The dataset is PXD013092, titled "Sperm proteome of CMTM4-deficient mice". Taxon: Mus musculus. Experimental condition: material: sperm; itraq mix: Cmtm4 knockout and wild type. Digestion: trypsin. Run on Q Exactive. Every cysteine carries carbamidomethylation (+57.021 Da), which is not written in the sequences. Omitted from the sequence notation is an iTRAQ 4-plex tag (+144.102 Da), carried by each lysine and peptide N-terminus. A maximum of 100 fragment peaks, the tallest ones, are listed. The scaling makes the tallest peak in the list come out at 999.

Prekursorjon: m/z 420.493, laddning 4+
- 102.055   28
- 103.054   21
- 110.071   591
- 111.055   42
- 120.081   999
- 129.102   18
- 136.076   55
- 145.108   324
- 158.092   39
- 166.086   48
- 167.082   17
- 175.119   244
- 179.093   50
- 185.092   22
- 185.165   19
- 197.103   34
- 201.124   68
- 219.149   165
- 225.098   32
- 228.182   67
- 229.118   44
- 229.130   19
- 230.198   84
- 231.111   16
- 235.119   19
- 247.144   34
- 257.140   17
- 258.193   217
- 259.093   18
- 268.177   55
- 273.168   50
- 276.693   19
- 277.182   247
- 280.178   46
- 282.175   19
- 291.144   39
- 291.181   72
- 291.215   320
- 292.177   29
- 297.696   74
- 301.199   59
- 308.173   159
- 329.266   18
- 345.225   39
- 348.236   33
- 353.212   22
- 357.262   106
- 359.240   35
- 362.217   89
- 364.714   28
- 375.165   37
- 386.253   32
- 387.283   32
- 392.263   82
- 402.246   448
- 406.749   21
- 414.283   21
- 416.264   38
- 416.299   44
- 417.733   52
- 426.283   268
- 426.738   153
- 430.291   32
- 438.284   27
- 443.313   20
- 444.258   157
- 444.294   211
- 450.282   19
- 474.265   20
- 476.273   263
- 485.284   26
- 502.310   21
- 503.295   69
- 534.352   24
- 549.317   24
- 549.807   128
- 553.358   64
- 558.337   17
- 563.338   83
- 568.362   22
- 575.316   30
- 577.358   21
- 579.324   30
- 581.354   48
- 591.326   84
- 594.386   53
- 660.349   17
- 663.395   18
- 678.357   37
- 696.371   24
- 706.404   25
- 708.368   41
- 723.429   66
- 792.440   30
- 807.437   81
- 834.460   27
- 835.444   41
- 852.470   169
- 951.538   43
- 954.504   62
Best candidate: LVSHFVEEFKR
Estimated probability: 99%
Mods: only the fixed ones
Monoisotopic mass: 1677.9446 Da
Share of listed intensity explained: 63%
Cleavages seen: 9 of 10
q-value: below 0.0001
Ion assignments: 102.055 (Imm-E) | 110.071 (Imm-H) | 120.081 (Imm-F) | 145.108 (whole tag) | 158.092 (y1-NH3) | 175.119 (y1) | 197.103 (int SH-CO) | 201.124 (int VE-CO) | 219.149 (int FV-CO) | 225.098 (int SH) | 229.118 (int VE) | 230.198 (a1) | 247.144 (int FV) | 258.193 (b1) | 259.093 (int EE) | 282.175 (b4-H2O^2) | 291.181 (b4^2) | 297.696 (y3^2) | 329.266 (a2) | 353.212 (y4-H2O^2) | 357.262 (b2) | 362.217 (y4^2) | 364.714 (b5^2) | 416.299 (a3) | 417.733 (y5-H2O^2) | 426.283 (b3-H2O) | 426.738 (y5^2) | 430.291 (y2-NH3) | 444.294 (b3) | 476.273 (y6^2) | 549.317 (int EFK) | 549.807 (y7^2) | 553.358 (a4) | 563.338 (b4-H2O) | 577.358 (y3-NH3) | 581.354 (b4) | 594.386 (y3) | 678.357 (int EEFK) | 706.404 (y4-NH3) | 723.429 (y4) | 834.460 (y5-H2O) | 835.444 (y5-NH3) | 852.470 (y5) | 951.538 (y6)